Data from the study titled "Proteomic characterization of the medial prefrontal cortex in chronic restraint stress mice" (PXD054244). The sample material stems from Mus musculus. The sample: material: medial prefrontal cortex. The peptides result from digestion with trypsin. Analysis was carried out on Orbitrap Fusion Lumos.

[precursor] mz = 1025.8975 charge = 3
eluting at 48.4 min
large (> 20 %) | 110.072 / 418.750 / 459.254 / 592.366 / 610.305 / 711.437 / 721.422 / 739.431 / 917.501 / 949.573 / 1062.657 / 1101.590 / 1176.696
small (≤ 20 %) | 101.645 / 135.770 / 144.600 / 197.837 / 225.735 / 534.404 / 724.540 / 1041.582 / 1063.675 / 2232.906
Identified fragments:
y6 610.305
y9 +PPL 917.501
y9 2+ 459.254
y11 +PS 1101.590
b3 +(tmtpro)-SLS 592.366
b4 +F 739.431
b6 +PI 949.573
b7 +L 1062.657
b8 +N 1176.696
b4-H2O 721.422
a4 711.437
H immonium 110.072
Assignment: (tmtpro)-SLSFPILNPALSQSSQPSPPLPGSHGR
ID confidence: 90%
Mods: a TMTpro tag on the N-terminus | Chemical formula: C131[13C]7H220N36[15N]2O41 | Calculated monoisotopic mass: 3074.6474 Da | Error: +7.6 ppm | Share of listed intensity explained: 72% | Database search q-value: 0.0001 | Protein's organism: Mus musculus | Neutral mass: 3074.671 Da